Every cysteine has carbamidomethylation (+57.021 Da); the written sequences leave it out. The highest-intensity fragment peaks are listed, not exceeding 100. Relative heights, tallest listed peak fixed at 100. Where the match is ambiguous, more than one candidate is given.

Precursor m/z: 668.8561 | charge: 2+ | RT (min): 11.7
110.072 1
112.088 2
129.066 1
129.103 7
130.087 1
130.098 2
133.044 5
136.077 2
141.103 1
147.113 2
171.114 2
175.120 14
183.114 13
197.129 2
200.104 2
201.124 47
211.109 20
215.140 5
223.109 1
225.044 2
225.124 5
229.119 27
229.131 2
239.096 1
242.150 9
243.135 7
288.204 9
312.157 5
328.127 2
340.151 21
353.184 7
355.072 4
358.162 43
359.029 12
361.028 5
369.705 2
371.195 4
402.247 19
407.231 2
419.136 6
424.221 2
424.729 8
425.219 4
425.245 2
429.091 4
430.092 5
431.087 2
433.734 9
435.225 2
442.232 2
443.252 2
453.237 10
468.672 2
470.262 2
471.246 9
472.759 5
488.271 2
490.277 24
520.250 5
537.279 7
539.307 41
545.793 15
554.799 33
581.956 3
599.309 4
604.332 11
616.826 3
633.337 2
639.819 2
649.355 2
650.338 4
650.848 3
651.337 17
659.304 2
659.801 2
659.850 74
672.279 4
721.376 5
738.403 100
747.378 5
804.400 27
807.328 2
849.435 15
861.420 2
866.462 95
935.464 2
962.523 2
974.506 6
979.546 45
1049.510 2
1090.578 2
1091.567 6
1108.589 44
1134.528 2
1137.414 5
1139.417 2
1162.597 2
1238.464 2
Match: EVELQAQHNLR
Conf.: 99%
PTMs: none
Elemental formula: C56H93N19O19
Monoisotopic mass: 1335.6895 Da
Precursor error: +6.1 ppm
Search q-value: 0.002
Cleavage: one end was not made by the enzyme
Peak annotations: imm H at 110.072, imm R-NH3 at 112.088, y1 at 175.120, internal-QA at 200.104, a2 at 201.124, b2-H2O at 211.109, internal-EL-CO at 215.140, internal-EL-H2O at 225.124, b2 at 229.119, internal-LQ at 242.150, internal-EL at 243.135, y2 at 288.204, b3-H2O at 340.151, internal-ELQ-H2O at 353.184, b3 at 358.162, y6++ at 369.705, internal-ELQ at 371.195, y3 at 402.247, y7-NH3++ at 425.219, y7++ at 433.734, internal-ELQA at 442.232, a4 at 443.252, b4-H2O at 453.237, internal-VELQ at 470.262, b4 at 471.246, y8++ at 490.277, y4 at 539.307, y9-H2O++ at 545.793, y9++ at 554.799, b5 at 599.309, y10++ at 604.332, y5-NH3 at 650.338, parent-H2O++ at 659.850, y6-NH3 at 721.376, y6 at 738.403, y7-NH3 at 849.435, y7 at 866.462, b8 at 935.464, y8-NH3 at 962.523, y8 at 979.546, b9 at 1049.510, y9-H2O at 1090.578, y9-NH3 at 1091.567, y9 at 1108.589, b10 at 1162.597

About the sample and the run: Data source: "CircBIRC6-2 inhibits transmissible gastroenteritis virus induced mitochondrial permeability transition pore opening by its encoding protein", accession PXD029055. Sampled organism(s): Sus scrofa domesticus. Conditions of this sample: strain: IPEC-J2; material: cells; genotype: overexpression of Flag-BIRC6-236aa; treatment: TGEV infection; dose: 1 MOI; time: 12 h after infection; extract: IgG control immunoprecipitate. The digesting enzyme was trypsin. Tandem mass spectra were obtained on Orbitrap Fusion Lumos by means of HCD fragmentation.